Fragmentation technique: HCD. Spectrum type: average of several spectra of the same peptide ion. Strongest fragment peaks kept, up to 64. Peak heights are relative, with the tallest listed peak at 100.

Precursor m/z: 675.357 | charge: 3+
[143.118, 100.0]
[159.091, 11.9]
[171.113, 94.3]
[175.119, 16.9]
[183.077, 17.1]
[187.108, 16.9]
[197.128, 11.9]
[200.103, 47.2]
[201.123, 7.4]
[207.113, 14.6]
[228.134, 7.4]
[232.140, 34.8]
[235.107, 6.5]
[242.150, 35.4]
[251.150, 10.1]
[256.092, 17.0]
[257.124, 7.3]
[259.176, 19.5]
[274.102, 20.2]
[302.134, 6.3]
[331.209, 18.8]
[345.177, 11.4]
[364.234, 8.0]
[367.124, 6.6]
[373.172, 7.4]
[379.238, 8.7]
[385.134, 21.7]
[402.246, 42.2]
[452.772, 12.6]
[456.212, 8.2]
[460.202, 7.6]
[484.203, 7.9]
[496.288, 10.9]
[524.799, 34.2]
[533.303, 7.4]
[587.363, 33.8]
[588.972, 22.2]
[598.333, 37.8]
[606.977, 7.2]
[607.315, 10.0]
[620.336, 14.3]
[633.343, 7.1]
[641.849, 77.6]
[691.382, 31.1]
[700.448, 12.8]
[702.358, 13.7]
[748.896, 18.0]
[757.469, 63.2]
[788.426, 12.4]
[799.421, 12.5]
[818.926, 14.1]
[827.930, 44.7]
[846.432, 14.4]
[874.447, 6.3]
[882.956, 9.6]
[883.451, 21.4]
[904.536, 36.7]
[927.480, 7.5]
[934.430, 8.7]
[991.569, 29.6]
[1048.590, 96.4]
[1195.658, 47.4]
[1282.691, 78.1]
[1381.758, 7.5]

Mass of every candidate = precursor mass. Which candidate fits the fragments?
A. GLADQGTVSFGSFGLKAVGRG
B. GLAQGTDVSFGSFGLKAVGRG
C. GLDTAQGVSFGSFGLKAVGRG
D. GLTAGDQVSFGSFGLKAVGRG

B, i.e. GLAQGTDVSFGSFGLKAVGRG. Compare the matched b and y ions: 21 for A, 24 for B, 20 for C and 20 for D.

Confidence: confident
Assigned peaks: a2 (143.118); b2 (171.113); VS internal (187.108); AQ internal (200.103); SF-CO internal (207.113); AVG internal (228.134); y2 (232.140); SF internal (235.107); b3 (242.150); GTD-H2O internal (256.092); AQG internal (257.124); GTD internal (274.102); DVS internal (302.134); GTDV internal (373.172); y8++ (379.238); y9++ (452.772); y10++ (496.288); y11++ (524.799); y6 (587.363); y12++ (598.333); y13++ (641.849); y14++ (691.382); y7 (700.448); y15++ (748.896); y8 (757.469); y16++ (799.421); b17++ (818.926); y17++ (827.930); y18-H2O++ (882.956); y18-NH3++ (883.451); y9 (904.536); y19++ (927.480); y10 (991.569); y11 (1048.590); y12 (1195.658); y13 (1282.691); y14 (1381.758)